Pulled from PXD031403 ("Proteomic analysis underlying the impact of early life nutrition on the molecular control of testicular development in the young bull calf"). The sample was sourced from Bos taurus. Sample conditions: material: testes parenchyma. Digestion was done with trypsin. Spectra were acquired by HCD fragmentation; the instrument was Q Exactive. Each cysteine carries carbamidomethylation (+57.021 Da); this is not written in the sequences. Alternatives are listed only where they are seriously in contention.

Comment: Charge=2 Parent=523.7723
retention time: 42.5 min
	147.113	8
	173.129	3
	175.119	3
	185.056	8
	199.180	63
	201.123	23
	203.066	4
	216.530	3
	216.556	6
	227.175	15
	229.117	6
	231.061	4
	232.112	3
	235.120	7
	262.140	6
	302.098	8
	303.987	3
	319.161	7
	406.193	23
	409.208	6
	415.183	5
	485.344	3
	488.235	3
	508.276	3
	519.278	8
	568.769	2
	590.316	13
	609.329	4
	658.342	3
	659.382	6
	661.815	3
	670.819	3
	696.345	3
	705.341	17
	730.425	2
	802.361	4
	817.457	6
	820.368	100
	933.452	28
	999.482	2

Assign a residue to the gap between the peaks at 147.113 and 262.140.
The spacing comes out at 115.027. That corresponds to aspartate (D), residue mass 115.027.

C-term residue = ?
Residue: lysine (K).

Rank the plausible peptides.
LLDDAISGDK (high, 99%)

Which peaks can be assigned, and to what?
y8 820.37 | a2 199.18 | y9 933.45 | y4 406.19 | internal IS 201.12 | y7 705.34 | b2 227.18 | y6 590.32 | y1 147.11 | internal DDA 302.10 | y5 519.28 | y3 319.16 | y2 262.14 | internal LD 229.12 | internal LDDA 415.18 | y8-H2O 802.36 | internal DD-CO 203.07 | internal DD 231.06 | internal IS-CO 173.13

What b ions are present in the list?
b2.

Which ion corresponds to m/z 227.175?
That peak, m/z 227.175, is b2: the first 2 residues (LL), charge 1+.